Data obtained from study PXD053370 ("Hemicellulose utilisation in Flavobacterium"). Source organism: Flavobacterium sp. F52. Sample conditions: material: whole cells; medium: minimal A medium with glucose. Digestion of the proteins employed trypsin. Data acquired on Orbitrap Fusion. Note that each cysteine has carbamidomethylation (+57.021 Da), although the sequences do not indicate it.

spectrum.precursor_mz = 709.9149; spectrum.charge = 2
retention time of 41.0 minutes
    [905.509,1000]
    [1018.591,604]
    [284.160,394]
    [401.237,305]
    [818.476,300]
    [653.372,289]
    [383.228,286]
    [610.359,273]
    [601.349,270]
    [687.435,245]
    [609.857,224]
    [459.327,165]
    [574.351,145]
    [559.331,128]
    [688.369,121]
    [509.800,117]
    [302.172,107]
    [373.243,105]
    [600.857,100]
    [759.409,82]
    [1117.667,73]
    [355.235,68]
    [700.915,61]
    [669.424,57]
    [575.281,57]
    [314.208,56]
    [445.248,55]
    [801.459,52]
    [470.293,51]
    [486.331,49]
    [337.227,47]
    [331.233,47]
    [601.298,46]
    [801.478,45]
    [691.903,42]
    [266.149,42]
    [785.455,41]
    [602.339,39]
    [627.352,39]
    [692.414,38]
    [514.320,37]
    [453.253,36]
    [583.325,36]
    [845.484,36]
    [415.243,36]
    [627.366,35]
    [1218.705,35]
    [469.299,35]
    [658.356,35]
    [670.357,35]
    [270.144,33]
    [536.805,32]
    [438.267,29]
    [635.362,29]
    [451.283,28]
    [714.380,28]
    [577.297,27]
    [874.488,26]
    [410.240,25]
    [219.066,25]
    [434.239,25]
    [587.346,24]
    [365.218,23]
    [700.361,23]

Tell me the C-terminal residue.
Lysine [K].

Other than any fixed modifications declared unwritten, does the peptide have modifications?
The answer is no.

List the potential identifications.
1) LSTVISMIDKLAK (99%)

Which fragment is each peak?
284.160 b3-H2O; 302.172 b3; 314.208 y3-NH3; 331.233 y3; 373.243 a4; 383.228 b4-H2O; 401.237 b4; 445.248 int. ISMI; 453.253 y8++; 459.327 y4; 470.293 int. IDKL; 509.800 y9++; 514.320 b5; 559.331 y10++; 574.351 y5; 600.857 y11-H2O++; 601.349 b6; 609.857 y11++; 610.359 y11++ 13C; 653.372 y12++; 669.424 y6-H2O; 687.435 y6; 700.915 precursor-H2O++; 714.380 b7-H2O; 801.459 y7-NH3; 818.476 y7; 845.484 b8; 905.509 y8; 1018.591 y9; 1117.667 y10; 1218.705 y11

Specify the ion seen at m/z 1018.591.
You are looking at y9 at m/z 1018.591, which corresponds to the last 9 residues (ISMIDKLAK), charge 1+.

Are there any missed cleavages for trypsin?
No cut occurred after K10, so the count is 1.